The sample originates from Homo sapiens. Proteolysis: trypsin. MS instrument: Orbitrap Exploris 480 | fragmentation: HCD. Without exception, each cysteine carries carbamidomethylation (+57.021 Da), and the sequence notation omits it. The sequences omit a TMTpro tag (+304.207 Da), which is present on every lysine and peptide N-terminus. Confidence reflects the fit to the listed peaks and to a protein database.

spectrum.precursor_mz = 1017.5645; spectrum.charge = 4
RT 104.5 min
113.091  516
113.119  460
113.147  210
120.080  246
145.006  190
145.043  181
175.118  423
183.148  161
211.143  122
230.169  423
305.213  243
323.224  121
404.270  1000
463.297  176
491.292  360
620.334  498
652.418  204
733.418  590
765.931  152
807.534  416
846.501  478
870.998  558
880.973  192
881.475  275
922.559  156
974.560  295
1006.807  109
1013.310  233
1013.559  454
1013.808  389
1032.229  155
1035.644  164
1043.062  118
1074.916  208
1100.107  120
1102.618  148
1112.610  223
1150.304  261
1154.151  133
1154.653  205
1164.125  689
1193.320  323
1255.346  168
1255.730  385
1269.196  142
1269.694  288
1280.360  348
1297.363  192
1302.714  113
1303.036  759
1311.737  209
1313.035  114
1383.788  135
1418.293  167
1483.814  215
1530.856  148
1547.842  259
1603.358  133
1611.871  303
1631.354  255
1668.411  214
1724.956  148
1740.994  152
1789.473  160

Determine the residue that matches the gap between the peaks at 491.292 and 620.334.
Difference 129.042, in line with glutamate (E) (residue mass 129.043).

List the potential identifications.
1. WELLQQMNVGTRPINLEPIFQGYIDSLKR, probability 0.99

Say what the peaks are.
404.270	y_4++
1164.125	b_17++
733.418	b_3
870.998	y_12++
620.334	b_2
846.501	b_4
1013.559	prec-NH3++++ 13C
175.118	y_1
807.534	y_4
1013.808	prec-NH3++++ 13C2
1255.730	y_8
491.292	b_1
974.560	b_5
1269.694	b_19++ 13C
881.475	b_12++ 13C
120.080	Imm-F
305.213	whole tag
1013.310	prec-NH3++++
1154.653	y_17++ 13C
880.973	b_12++
463.297	a_1
1035.644	y_6
183.148	int PI-CO
922.559	y_5
1740.994	y_12
765.931	y_10++
1102.618	b_6
1530.856	y_10
1269.196	b_19++
1383.788	y_9
1154.151	y_17++
211.143	int PI
1043.062	b_15++
1302.714	y_20-NH3++

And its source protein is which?
Keratin, type II cytoskeletal 2 epidermal (KRT2, P35908), residues 210 to 238.

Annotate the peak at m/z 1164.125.
At m/z 1164.125: b_17++, corresponding to the first 17 residues (WELLQQMNVGTRPINLE), charge 2+.

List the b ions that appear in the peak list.
b1, b2, b3, b4, b5, b6, b12, b15, b17 and b19.